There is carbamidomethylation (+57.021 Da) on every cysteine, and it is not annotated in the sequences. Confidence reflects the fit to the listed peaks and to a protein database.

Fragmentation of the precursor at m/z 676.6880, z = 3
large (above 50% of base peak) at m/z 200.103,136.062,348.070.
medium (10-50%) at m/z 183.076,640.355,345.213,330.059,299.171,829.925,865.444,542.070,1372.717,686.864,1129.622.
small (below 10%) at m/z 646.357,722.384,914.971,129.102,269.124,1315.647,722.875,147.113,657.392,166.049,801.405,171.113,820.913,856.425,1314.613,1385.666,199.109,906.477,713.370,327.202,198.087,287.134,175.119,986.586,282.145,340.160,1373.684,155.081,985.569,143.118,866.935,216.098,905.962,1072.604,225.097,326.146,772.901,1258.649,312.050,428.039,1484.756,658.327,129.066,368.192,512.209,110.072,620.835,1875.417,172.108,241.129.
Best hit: AQVAGGTAGGEGSATRPSKPTK (0.99)
Molecular formula: C83H142N28O31 | Mass error: +1.3 ppm | Intensity explained: 57% | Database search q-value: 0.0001 | Protein: Na(+)/H(+) antiporter 2 (NCU00430, Q7RXS9) | Position in protein: 752-773 | Species: Neurospora crassa | Precursor neutral mass: 2027.042 Da
Marked peaks: 129.066 int. AG, 129.102 y(1)-H2O, 143.118 int. VA-CO, 147.113 y(1), 171.113 int. VA, 172.108 a(2), 183.076 b(2)-NH3, 198.087 int. GGT-H2O, 199.109 int. PT, 200.103 b(2), 216.098 int. GGT, 282.145 b(3)-NH3, 287.134 int. AGGT, 299.171 b(3), 327.202 y(3)-H2O, 345.213 y(3), 620.835 y(12)-H2O^2, 640.355 y(6)-NH3, 657.392 y(6), 686.864 y(14)^2, 713.370 b(9), 722.384 y(15)^2, 772.901 y(16)^2, 801.405 y(17)^2, 820.913 y(18)-H2O^2, 829.925 y(18)^2, 856.425 y(19)-H2O^2, 865.444 y(19)^2, 905.962 y(20)-H2O^2, 906.477 y(20)-NH3^2, 914.971 y(20)^2, 985.569 y(9), 1072.604 y(10), 1129.622 y(11), 1372.717 y(14)

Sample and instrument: Sample: Neurospora crassa. The sample: strain: FGSC 2489; genotype: wild type; medium: Vogel's salts, pre-grown on 2% sucrose; treatment: glucomannodextrins; dose: 2 mM; time: 2 minute. The enzyme used for digestion was trypsin. The mass spectrometer used for acquisition was Q Exactive.